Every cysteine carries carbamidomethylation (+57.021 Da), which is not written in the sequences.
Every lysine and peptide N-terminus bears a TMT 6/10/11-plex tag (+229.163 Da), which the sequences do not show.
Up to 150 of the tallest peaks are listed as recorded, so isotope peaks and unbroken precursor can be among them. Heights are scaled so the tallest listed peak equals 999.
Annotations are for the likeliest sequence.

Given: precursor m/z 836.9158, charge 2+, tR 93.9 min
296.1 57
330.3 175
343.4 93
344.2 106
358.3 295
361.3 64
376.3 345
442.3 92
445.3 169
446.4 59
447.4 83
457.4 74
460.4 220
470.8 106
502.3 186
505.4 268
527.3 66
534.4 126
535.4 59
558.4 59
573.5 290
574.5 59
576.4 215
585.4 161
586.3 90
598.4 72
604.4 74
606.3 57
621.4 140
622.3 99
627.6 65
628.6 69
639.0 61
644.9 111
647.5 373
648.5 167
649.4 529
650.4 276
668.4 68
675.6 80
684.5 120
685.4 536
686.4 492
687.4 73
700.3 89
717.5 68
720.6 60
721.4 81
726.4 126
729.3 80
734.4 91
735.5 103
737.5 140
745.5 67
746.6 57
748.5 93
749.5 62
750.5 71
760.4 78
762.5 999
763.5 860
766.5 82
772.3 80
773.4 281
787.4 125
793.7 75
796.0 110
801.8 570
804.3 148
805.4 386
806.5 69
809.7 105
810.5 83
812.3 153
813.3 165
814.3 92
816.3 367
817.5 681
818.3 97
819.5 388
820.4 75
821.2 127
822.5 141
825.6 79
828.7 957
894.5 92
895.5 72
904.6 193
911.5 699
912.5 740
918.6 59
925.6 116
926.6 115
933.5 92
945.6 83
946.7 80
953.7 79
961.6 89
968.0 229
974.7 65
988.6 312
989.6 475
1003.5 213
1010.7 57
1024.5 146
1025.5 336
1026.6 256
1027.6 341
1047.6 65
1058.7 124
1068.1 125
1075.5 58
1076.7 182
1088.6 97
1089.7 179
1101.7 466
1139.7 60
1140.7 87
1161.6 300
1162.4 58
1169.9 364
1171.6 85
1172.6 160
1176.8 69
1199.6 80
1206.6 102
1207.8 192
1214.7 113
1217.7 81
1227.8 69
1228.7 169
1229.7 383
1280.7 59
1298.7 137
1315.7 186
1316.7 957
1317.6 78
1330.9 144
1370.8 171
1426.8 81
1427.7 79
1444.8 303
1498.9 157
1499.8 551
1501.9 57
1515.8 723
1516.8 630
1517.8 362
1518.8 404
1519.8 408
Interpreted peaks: 598.4 (y4) | 685.4 (y5) | 911.5 (y7) | 1024.5 (y8) | 1171.6 (y9) | 1228.7 (y10) | 1315.7 (y11) | 358.3 (b1) | 445.3 (b2) | 502.3 (b3) | 649.4 (b4) | 762.5 (b5) | 988.6 (b7) | 1075.5 (b8) | 1206.6 (b9) | 1498.9 (b11) | 668.4 (y5-NH3) | 894.5 (y7-NH3) | 745.5 (b5-NH3) | 330.3 (a1) | 621.4 (a4) | 734.4 (a5) | 1047.6 (a8) | 446.4 (b2 iso1) | 650.4 (b4 iso1)
Likeliest peptide: QSGFLPESMYER
Reliability: near certain, 99%
Mods: only the fixed ones
Formula: C71[13C]4H114N17[15N]O23S
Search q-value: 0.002
Protein: Chromodomain-helicase-DNA-binding protein 9 (CHD9, Q3L8U1)
Position in protein: 2605-2616
Protein's organism: Homo sapiens
Precursor neutral mass: 1671.817 Da
Order taken from the database: P6-E7, Y10-E11

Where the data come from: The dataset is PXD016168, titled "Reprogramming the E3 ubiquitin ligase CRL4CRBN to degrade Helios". Organism of origin: Homo sapiens. Sample details: run type: fraction series; strain: Jurkat; material: cells; health: T-cell acute lymphoblastic leukemia cell line; time: 4 hours; tmt channels: vehicle (DMSO) x3, ALV1 1 µM, ALV2 1 µM; fraction: 16. Proteolysis was carried out with trypsin. Mass spectrometer Orbitrap Fusion Lumos, fragmentation CID. Fragments were measured at unit resolution, so match them within 0.5 m/z.